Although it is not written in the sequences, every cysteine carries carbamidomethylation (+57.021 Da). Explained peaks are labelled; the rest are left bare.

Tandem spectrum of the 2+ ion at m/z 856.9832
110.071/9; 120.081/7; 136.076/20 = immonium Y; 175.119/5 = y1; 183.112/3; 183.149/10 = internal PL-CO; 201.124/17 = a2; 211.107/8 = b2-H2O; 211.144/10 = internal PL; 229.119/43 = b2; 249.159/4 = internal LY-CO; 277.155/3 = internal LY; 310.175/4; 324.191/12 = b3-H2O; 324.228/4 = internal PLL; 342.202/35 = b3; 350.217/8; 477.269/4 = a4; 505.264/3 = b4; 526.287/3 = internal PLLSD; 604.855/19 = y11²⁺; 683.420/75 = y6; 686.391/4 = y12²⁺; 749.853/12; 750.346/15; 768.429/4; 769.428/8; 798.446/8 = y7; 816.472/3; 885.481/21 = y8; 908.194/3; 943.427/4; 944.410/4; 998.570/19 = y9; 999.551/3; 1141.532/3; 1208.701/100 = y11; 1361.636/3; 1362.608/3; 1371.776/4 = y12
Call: Q(+0.98)VLYPLLSDPALNLR - very high
Calculated monoisotopic mass: 1711.9509 Da | Share of listed intensity explained: 82% | Backbone bonds with an ion: 8 of 14 | Measured neutral mass: 1711.952 Da | Order not fixed by the main ion series: Q1-V2, P5-L6, P10-L14

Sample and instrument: The sample was sourced from Homo sapiens. Acquired with HCD fragmentation.